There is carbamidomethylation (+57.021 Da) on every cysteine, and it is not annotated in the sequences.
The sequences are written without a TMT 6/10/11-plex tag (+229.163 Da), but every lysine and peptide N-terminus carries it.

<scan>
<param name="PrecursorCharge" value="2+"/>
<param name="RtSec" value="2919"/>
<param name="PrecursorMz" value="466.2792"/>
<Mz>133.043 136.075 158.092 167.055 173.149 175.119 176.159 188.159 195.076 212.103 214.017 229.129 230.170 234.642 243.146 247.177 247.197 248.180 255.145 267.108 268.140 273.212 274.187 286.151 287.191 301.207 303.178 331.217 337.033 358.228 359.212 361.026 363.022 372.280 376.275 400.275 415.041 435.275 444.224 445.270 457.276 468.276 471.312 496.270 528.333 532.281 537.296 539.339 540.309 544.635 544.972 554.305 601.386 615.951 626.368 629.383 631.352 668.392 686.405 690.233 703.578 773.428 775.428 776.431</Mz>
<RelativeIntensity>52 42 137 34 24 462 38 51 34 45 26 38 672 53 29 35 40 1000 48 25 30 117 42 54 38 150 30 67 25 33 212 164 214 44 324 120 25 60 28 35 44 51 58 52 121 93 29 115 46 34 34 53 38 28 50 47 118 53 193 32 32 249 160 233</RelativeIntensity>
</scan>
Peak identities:
- y1, 175.119
- y3, 303.178
- y6, 532.281
- y7, 631.352
- b1, 301.207
- b2, 400.275
- b3, 471.312
- b4, 528.333
- b5, 629.383
- b6, 686.405
- y1-NH3, 158.092
- y2-NH3, 229.129
- y3-NH3, 286.151
- y5-NH3, 444.224
- b6-H2O, 668.392
- a1, 273.212
- a2, 372.280
- a5, 601.386
- parent-H2O^2, 457.276
- whole tag, 230.170
Best hit: AVAGTGAR
Posterior probability: 99%
Mods: only the fixed ones; Chemical formula: C36[13C]4H71N12[15N]O12; Matched intensity: 39%; Cleavages seen: 7 of 7; From protein: Armadillo repeat-containing X-linked protein 2 (ARMCX2, Q7L311); Residues: 45-52; Taxon: Homo sapiens; Observed mass: 930.544 Da

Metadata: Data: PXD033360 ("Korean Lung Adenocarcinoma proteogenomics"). The sample was taken from Homo sapiens. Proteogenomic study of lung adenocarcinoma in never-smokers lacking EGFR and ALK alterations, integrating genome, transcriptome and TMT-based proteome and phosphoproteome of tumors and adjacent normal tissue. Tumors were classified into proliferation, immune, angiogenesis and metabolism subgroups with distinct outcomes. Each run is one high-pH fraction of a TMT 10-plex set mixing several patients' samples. Sample details: material: lung tissue; clinical group: never-smoker lung adenocarcinoma without EGFR or ALK alteration; extract: tryptic peptides, high-pH reversed-phase fraction, global proteome; fraction: 12. The sample was digested using trypsin. Mass spectrometer Q Exactive, fragmentation HCD.